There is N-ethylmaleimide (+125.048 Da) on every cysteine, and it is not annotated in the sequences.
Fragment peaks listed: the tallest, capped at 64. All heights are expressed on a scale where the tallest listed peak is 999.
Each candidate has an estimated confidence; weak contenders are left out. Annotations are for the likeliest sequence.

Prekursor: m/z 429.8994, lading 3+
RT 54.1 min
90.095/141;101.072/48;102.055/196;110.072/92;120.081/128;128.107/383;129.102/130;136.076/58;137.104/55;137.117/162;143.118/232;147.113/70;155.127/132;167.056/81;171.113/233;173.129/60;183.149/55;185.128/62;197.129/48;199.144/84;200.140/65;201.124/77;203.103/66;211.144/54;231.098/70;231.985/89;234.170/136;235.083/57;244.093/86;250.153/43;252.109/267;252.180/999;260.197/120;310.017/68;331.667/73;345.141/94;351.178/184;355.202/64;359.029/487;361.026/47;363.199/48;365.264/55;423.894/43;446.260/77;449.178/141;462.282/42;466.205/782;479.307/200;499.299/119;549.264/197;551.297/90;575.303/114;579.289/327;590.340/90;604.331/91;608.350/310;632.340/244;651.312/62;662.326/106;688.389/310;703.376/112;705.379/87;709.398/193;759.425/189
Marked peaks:
155.127: y1 +K[Label:13C(6)15N(2)]
252.180: y2 +P
365.264: y3 +I
479.307: y4 +N
608.350: y5 +E
709.398: y6 +T
355.202: y6(2+)
252.109: b2 +NH
351.178: b3 +V
466.205: b4 +D
579.289: b5 +I
137.117: y1-H2O
234.170: y2-H2O
462.282: y4-NH3
590.340: y5-H2O
235.083: b2-NH3
449.178: b4-NH3
662.326: b6-H2O
331.667: b6-H2O(2+)
551.297: a5
423.894: parent-H2O(3+)
183.149: internal IP-CO
203.103: internal TE-CO
211.144: internal IP
231.098: internal TE
244.093: internal EN
345.141: internal TEN
102.055: imm E
110.072: imm H
Shortlist:
#1 NHVDITENIPK[Label:13C(6)15N(2)], probability 99%
Calculated mass: 1286.6710 Da; Mass error: +4.2 ppm; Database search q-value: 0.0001; Protein match: 60S ribosomal export protein NMD3 (Nmd3, O46050); Measured neutral mass: 1286.676 Da

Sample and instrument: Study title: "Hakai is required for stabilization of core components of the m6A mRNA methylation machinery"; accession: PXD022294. The sample was sourced from Drosophila melanogaster. Recorded for this sample: strain: S2R+; material: cells; silac mix: Hakai knockdown (heavy) vs lacZ control knockdown (light), forward. enzyme=trypsin. The mass spectrometer used was Q Exactive Plus, with HCD as the fragmentation method.